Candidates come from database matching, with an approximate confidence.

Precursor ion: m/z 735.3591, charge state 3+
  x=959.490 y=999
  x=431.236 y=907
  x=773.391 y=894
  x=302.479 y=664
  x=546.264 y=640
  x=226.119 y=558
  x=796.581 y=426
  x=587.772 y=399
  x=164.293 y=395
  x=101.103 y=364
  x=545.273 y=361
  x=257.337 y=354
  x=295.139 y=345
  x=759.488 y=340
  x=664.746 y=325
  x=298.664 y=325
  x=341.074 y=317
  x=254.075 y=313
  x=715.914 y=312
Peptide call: VSYQLADGGEPQSVQVDGQAR (prob. 60%)
Precursor neutral mass: 2203.055 Da
Matched peaks: 959.490: y9; 431.236: y4; 773.391: y7; 546.264: y5

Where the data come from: Sample: Homo sapiens. The proteins were cleaved with trypsin. MS instrument: Q Exactive.